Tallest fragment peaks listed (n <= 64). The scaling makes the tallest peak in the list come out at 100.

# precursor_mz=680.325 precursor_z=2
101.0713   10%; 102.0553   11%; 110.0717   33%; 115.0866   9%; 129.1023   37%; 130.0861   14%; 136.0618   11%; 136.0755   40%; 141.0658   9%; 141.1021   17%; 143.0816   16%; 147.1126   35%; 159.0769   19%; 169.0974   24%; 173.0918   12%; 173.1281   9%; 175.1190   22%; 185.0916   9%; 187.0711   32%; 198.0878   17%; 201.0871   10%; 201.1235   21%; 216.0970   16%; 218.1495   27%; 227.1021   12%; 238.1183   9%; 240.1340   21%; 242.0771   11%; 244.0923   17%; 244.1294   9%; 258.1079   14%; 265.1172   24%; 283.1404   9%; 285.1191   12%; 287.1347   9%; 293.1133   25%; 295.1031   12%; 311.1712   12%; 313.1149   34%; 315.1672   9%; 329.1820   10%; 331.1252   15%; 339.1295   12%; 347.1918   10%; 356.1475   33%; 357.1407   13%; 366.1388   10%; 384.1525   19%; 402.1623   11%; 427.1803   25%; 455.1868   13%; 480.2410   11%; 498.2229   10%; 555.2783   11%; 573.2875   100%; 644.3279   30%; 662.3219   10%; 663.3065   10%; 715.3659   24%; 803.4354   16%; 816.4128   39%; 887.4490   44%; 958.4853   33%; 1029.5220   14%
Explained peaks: immonium E (102.0553); int(AA-CO) (115.0866); y(1)-H2O (129.1023); y(1)-NH3 (130.0861); int(AP-CO) (141.1021); int(AA) (143.0816); y(1) (147.1126); a(2) (159.0769); int(AP) (169.0974); int(AT) (173.0918); b(2) (187.0711); int(EA) (201.0871); y(2)-NH3 (201.1235); a(3) (216.0970); y(2) (218.1495); int(PE) (227.1021); int(AAP) (240.1340); b(3) (244.0923); int(AAT) (244.1294); int(GSAA) (287.1347); b(4)-H2O (313.1149); int(AAAT) (315.1672); y(3)-H2O (329.1820); b(4) (331.1252); y(3) (347.1918); int(PEE) (356.1475); b(5)-H2O (384.1525); b(5) (402.1623); int(APEE) (427.1803); b(6)-H2O (455.1868); y(5)-H2O (555.2783); y(5) (573.2875); y(6) (644.3279); y(7) (715.3659); y(8) (816.4128); y(9) (887.4490); y(10) (958.4853); y(11) (1029.5220)
Call: AN[+0.9840]GSAAATAAPEEAK (firm, 98%)
Calculated monoisotopic mass: 1358.6314 Da
Share of listed intensity explained: 69%
Bonds covered: 12 of 14
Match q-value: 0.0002
Protein's organism: Caenorhabditis elegans

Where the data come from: Species listed for the study: Caenorhabditis elegans and Homo sapiens. Peptides were produced with trypsin as the protease. The instrument in this experiment was Q Exactive HF; ions were fragmented by HCD.